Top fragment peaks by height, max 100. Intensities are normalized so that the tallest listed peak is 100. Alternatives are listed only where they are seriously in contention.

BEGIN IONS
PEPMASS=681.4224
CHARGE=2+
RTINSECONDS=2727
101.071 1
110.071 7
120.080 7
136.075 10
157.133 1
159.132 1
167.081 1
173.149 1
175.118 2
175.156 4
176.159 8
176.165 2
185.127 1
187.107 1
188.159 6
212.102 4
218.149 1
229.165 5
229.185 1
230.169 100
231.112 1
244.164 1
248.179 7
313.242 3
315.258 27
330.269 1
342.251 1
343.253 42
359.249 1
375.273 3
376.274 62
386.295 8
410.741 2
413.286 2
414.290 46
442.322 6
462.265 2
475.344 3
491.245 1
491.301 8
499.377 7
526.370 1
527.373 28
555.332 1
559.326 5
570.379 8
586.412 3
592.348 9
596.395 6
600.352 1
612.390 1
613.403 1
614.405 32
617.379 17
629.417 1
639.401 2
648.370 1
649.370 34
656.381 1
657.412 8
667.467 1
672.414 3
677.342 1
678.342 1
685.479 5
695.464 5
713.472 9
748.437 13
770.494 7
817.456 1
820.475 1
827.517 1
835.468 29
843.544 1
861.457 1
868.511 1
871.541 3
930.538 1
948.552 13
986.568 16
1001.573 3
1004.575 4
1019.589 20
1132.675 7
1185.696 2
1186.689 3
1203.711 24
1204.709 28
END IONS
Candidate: [+229.1629]-LALSVGTDK[+229.1629]
Confidence: 0.99
Modified residues: a TMT 6/10/11-plex tag on the N-terminus and a TMT 6/10/11-plex tag on K9
Elemental formula: C55[13C]8H110N12[15N]2O18
Error: -2.1 ppm
Intensity explained: 71%
Backbone bonds with an ion: 8 of 8
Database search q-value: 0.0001
Protein match: p21-activated protein kinase-interacting protein 1 (PAK1IP1, Q9NWT1)
Residues: 137-145
Taxon: Homo sapiens
Assigned peaks: tag ion (230.17), y1 (376.27), b2 (414.29), b1 (343.25), y4 (649.37), b4 (614.41), y6 (835.47), b3 (527.37), a1 (315.26), y8 (1019.59), b8 (986.57), y5 (748.44), y7 (948.55), b5 (713.47), y3 (592.35), y2 (491.30), a2 (386.30), b6 (770.49), a3 (499.38), b4-H2O (596.40), a5 (685.48), b5-H2O (695.46), a4 (586.41), b7 (871.54), parent-H2O 2+ (672.41), y8-H2O (1001.57), y6-H2O (817.46), int AL (185.13), int AL-CO (157.13), y1-NH3 (359.25), a7 (843.54), y7-H2O (930.54), int SV (187.11)

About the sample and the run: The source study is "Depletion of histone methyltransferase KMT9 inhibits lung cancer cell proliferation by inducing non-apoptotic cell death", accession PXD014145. The material is from Homo sapiens. Proteolysis: trypsin. Instrument used: Q Exactive. Fragmentation used: HCD.